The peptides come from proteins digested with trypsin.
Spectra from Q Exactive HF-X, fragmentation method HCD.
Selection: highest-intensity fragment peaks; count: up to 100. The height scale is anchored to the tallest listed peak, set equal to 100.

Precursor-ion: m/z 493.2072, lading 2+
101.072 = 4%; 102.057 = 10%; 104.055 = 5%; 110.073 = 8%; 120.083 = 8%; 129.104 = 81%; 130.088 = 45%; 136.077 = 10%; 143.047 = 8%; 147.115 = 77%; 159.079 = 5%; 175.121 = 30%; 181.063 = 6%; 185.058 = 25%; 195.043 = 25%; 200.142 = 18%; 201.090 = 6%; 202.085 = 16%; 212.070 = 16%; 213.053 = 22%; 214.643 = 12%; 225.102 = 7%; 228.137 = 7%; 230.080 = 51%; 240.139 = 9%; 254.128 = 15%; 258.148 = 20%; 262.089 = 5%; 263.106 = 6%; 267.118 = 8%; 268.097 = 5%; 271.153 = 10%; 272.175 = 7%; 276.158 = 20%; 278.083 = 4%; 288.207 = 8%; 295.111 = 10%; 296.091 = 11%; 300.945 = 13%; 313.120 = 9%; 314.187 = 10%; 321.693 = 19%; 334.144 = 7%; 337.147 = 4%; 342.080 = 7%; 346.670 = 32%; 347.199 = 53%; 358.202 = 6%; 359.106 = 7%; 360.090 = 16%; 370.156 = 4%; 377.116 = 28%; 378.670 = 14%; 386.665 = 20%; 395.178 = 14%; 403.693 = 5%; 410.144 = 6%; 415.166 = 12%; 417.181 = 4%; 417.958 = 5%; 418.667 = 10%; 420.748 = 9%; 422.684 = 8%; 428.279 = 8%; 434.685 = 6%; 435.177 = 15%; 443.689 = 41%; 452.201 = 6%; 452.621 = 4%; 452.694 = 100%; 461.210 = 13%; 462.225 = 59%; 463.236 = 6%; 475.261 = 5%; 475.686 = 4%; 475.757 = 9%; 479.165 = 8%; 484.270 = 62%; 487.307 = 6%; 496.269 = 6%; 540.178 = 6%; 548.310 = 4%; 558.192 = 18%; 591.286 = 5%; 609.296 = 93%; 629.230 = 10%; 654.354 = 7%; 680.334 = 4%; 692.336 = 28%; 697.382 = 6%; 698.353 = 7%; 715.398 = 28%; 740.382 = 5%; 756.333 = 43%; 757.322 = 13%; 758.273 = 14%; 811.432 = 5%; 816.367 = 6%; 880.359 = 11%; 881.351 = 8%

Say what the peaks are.
147.12: y1+ +K
276.16: y2+ +E
347.20: y3+ +A
462.23: y4+ +D
609.30: y5+ +F
756.33: y6+ +M[+15.9949]
378.67: y6++
230.08: b2+ +DN
377.12: b3+ +M[+15.9949]
129.10: y1-H2O+
130.09: y1-NH3+
258.15: y2-H2O+
591.29: y5-H2O+
692.34: y6-CH4SO+
346.67: y6-CH4SO++
370.16: y6-NH3++
212.07: b2-H2O+
213.05: b2-NH3+
313.12: b3-CH4SO+
359.11: b3-H2O+
360.09: b3-NH3+
202.09: a2+
461.21: prec-CH4SO++
334.14: int. FDA
410.14: int. M[+15.9949]FD
102.06: Imm-E
104.06: Imm-M
120.08: Imm-F

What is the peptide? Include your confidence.
#1 DNM[+15.9949]FDAEK [almost certain]

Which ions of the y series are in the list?
y1, y2, y3, y4, y5 and y6.

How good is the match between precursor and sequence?
Compared with the calculated m/z (493.2002), the error amounts to +14.2 ppm.